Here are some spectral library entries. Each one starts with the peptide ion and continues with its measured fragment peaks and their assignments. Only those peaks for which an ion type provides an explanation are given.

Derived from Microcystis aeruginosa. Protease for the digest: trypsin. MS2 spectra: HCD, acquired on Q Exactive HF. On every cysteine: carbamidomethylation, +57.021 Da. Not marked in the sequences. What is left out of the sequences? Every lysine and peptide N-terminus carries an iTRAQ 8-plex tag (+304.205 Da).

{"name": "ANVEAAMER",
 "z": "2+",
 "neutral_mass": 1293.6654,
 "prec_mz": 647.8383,
 "ms2": [[102.056, 80, "imm. E"], [104.053, 68, "imm. M"], [112.088, 123, "imm. R-NH3"], [157.109, 56, "y1-H2O+"], [158.093, 164, "y1-NH3+"], [175.119, 1000, "y1+"], [287.136, 98, "y2-NH3+"], [304.163, 46, "y2+"], [348.251, 63, "a1+"], [376.247, 437, "b1+"], [414.201, 41, "int(NVEA)"], [418.176, 66, "y3-NH3+"], [490.290, 230, "b2+"], [506.238, 59, "y4+"], [561.362, 46, "a3+"], [577.277, 257, "y5+"], [589.357, 111, "b3+"], [639.331, 55, "precursor-NH3++"], [706.318, 91, "y6+"], [718.404, 131, "b4+"], [789.439, 99, "b5+"], [805.388, 74, "y7+"], [860.477, 113, "b6+"], [902.404, 55, "y8-NH3+"], [919.430, 205, "y8+"]]}
Assignment confidence: 0.99

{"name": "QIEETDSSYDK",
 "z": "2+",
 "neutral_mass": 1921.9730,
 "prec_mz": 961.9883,
 "ms2": [[136.075, 81, "imm. Y"], [305.210, 275, "tag ion"], [405.272, 130, "a1+"], [433.268, 1000, "b1+"], [451.315, 614, "y1+"], [518.358, 141, "a2+"], [546.354, 313, "b2+"], [566.343, 99, "y2+"], [647.403, 64, "a3+"], [675.396, 365, "b3+"], [729.407, 48, "y3+"], [816.453, 27, "y4+"], [903.455, 133, "y5+"], [953.482, 23, "precursor-NH3++"], [1018.510, 28, "y6+"], [1020.512, 169, "b6+"], [1107.535, 28, "b7+"], [1119.542, 49, "y7+"], [1176.562, 25, "b8-H2O+"], [1248.590, 21, "y8+"], [1357.636, 24, "b9+"], [1377.628, 55, "y9+"], [1455.664, 19, "b10-NH3+"], [1472.672, 80, "b10+"], [1490.694, 67, "y10+"]]}
Assignment confidence: 0.99

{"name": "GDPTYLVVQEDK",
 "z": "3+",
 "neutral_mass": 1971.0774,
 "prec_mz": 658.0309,
 "ms2": [[101.071, 83, "imm. Q"], [102.055, 54, "imm. E"], [136.076, 1000, "imm. Y"], [171.149, 59, "int(VV-CO)"], [199.144, 23, "int(VV)"], [228.134, 109, "int(VQ)"], [240.097, 49, "int(QE-H2O)"], [249.160, 26, "int(YL-CO)"], [258.109, 48, "int(QE)"], [277.155, 27, "int(YL)"], [283.673, 27, "y2++"], [305.210, 184, "tag ion"], [362.230, 80, "b1+"], [403.220, 105, "y4-H2O++"], [451.315, 454, "y1+"], [477.258, 857, "b2+"], [566.343, 194, "y2+"], [675.358, 250, "b4+"], [695.383, 168, "y3+"], [805.430, 41, "y4-H2O+"], [806.418, 108, "y4-NH3+"], [810.425, 85, "a5+"], [820.408, 63, "b5-H2O+"], [823.441, 102, "y4+"], [838.421, 525, "b5+"], [922.511, 93, "y5+"], [951.505, 297, "b6+"], [1050.578, 86, "b7+"]]}
Assignment confidence: 0.99

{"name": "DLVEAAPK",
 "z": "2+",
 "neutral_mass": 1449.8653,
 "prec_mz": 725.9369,
 "ms2": [[305.210, 202, "tag ion"], [420.237, 1000, "b1+"], [451.316, 258, "y1+"], [505.327, 108, "a2+"], [533.321, 437, "b2+"], [548.368, 659, "y2+"], [604.395, 97, "a3+"], [619.406, 71, "y3+"], [632.389, 289, "b3+"], [690.444, 70, "y4+"], [733.438, 34, "a4+"], [761.431, 316, "b4+"], [804.472, 42, "a5+"], [814.457, 34, "b5-H2O+"], [819.485, 60, "y5+"], [832.469, 321, "b5+"], [875.506, 29, "a6+"], [885.496, 44, "b6-H2O+"], [903.504, 249, "b6+"], [918.551, 41, "y6+"], [1031.632, 30, "y7+"]]}
Assignment confidence: 0.99

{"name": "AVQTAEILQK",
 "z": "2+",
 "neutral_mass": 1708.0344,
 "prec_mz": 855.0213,
 "ms2": [[102.056, 37, "imm. E"], [305.210, 696, "tag ion"], [348.251, 96, "a1+"], [376.246, 1000, "b1+"], [447.318, 130, "a2+"], [451.315, 954, "y1+"], [475.314, 388, "b2+"], [562.348, 94, "y2-NH3+"], [579.374, 99, "y2+"], [603.374, 290, "b3+"], [692.458, 187, "y3+"], [704.420, 57, "b4+"], [775.458, 52, "b5+"], [805.541, 45, "y4+"], [846.503, 45, "precursor-NH3++"], [904.501, 364, "b6+"], [934.585, 44, "y5+"], [1017.583, 238, "b7+"], [1106.669, 45, "y7+"], [1130.655, 117, "b8+"]]}
Assignment confidence: 0.99